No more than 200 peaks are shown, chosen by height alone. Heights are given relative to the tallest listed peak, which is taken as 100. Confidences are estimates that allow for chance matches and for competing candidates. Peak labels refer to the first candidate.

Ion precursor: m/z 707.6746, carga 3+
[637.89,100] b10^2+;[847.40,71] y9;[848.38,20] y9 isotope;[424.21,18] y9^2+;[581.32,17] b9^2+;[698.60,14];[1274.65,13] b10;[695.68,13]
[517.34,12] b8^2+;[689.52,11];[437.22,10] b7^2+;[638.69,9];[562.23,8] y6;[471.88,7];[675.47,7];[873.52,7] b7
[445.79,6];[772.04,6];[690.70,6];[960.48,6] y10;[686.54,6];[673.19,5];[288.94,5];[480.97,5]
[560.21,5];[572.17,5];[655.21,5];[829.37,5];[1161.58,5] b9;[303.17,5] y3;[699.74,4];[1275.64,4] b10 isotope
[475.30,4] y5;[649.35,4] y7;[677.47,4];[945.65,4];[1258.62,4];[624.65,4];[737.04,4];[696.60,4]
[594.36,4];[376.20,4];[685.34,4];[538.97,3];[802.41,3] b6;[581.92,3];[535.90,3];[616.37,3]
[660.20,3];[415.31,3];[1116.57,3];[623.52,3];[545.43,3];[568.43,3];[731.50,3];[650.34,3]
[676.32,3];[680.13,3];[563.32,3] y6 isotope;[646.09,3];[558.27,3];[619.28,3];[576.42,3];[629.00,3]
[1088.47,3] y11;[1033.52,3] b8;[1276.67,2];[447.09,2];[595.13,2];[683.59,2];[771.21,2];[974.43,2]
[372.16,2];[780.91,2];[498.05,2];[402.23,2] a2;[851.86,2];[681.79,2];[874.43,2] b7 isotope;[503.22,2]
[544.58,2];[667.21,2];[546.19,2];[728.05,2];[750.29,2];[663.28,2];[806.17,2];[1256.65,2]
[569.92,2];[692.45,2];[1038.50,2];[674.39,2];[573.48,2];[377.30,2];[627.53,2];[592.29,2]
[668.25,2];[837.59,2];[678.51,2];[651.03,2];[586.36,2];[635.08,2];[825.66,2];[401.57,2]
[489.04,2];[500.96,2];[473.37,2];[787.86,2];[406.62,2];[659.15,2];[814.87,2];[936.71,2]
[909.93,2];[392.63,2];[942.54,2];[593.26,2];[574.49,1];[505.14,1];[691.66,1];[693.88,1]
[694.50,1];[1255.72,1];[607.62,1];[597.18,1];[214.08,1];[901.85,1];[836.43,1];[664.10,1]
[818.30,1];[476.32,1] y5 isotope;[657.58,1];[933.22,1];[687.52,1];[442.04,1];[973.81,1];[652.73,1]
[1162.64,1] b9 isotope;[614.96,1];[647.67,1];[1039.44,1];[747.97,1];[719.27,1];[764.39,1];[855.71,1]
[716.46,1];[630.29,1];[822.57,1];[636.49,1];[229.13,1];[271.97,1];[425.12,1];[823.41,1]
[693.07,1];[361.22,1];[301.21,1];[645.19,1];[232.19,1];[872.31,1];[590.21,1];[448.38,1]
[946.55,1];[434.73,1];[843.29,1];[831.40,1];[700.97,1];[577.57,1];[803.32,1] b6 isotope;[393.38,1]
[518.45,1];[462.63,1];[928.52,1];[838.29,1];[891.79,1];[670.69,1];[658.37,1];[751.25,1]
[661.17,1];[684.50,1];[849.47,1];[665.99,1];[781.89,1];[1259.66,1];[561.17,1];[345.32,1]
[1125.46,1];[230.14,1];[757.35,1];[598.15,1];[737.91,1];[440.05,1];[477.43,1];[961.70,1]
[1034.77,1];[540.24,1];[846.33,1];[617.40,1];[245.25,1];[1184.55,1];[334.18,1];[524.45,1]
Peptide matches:
  (+229.16)-AEAATEAC(+57.02)QLPTSSGDAGR [0.99]
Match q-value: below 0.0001 | From protein: DCN1-like protein 3 (DCUN1D3, Q8IWE4) | Location: 59-77 | Residues whose order the peaks leave open: A1-E6, P11-T12, G15-D16, A17-R19

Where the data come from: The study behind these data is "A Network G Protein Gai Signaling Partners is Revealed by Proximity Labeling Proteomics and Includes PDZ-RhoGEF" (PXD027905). The biological source of the sample is Homo sapiens. Reduction with DTT, chloroacetamide alkylation, trypsin digestion, C18 desalting, TMT10plex labeling, pooled, high-pH reversed-phase fractionation into 8 fractions; nano-LC C18 50 cm, Orbitrap Fusion, multinotch SPS-MS3 quantitation. Proteolysis: trypsin. For these measurements the instrument was Orbitrap Fusion and fragmentation was done by CID. MS2 resolution: low (0.5 m/z tolerance).